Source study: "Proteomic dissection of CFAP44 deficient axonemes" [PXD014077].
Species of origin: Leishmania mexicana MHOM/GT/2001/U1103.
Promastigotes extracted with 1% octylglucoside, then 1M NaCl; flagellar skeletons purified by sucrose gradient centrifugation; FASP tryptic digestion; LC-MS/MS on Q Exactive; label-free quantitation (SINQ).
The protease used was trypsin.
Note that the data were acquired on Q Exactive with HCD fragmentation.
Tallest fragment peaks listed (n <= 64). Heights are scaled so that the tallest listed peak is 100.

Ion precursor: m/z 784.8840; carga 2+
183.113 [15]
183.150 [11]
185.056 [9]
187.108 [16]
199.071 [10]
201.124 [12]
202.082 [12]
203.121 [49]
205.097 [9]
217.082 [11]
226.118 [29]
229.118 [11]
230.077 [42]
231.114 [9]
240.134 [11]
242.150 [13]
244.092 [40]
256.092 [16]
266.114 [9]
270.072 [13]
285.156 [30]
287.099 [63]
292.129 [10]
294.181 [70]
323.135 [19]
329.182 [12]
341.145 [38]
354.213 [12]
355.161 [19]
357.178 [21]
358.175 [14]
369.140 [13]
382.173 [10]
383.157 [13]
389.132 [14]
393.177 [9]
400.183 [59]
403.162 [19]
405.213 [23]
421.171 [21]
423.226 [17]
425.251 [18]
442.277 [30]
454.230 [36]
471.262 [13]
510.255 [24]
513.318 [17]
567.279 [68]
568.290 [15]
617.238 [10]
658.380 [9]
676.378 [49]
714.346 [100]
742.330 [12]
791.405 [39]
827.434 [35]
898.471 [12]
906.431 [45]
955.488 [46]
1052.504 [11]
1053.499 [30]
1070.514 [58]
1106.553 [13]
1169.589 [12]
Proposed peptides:
  LGNDVDGAIFGSEFK - near certain, 99%
Modifications: none; Chemical formula: C70H105N17O24; Calculated monoisotopic mass: 1567.7518 Da; Matched intensity: 57%; Bonds covered: 11 of 14; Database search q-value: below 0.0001; Organism: Leishmania mexicana; Neutral mass: 1567.753 Da
Peak assignments:
| m/z | ion |
|---|---|
| 294.181 | y_2 |
| 423.226 | y_3 |
| 510.255 | y_4 |
| 567.279 | y_5 |
| 714.346 | y_6 |
| 827.434 | y_7 |
| 898.471 | y_8 |
| 955.488 | y_9 |
| 1070.514 | y_10 |
| 1169.589 | y_11 |
| 285.156 | b_3 |
| 400.183 | b_4 |
| 742.330 | b_8 |
| 405.213 | y_3-H2O |
| 1052.504 | y_10-H2O |
| 1053.499 | y_10-NH3 |
| 382.173 | b_4-H2O |
| 383.157 | b_4-NH3 |
| 199.071 | internal-SE-H2O |
| 202.082 | internal-ND-CO |
| 205.097 | internal-FG |
| 217.082 | internal-SE |
| 230.077 | internal-ND |
| 242.150 | internal-GAI |
| 244.092 | internal-DGA |
| 287.099 | internal-GND |
| 292.129 | internal-FGS |
| 357.178 | internal-DGAI |
| 421.171 | internal-FGSE |